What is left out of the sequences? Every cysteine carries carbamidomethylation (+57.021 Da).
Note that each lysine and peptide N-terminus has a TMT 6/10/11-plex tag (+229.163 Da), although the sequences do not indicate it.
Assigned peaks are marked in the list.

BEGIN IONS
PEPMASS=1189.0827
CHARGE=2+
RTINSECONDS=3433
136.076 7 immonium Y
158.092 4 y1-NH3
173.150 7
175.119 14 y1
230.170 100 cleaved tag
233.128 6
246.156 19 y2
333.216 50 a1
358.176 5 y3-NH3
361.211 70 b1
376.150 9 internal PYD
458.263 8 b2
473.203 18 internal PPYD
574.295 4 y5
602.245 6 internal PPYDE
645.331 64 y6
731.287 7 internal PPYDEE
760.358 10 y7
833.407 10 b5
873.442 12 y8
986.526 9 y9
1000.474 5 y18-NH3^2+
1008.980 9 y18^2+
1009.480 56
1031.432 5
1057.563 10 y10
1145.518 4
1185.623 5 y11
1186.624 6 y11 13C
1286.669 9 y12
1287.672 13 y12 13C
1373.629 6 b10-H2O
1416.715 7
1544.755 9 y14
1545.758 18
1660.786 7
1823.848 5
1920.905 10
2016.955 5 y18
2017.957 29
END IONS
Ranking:
1. MPPYDEETQAIIDAAQEAR, 99%
Modified residues: only the fixed ones
Chemical formula: C99[13C]4H162N25[15N]O36S
Error: +1.6 ppm
Matched intensity: 77%
Bonds covered: 13 of 18
Source protein: Glucosidase 2 subunit beta (Prkcsh, F7EM53)
Location: 353-371
Neutral mass: 2376.151 Da

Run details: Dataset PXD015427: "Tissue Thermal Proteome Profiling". The material is from Rattus norvegicus. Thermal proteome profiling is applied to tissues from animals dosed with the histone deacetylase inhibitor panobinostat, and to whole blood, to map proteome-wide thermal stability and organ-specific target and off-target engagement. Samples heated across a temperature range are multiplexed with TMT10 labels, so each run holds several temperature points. Peptides were produced with trypsin as the protease. The measurements used Q Exactive as the mass spectrometer and HCD for fragmentation.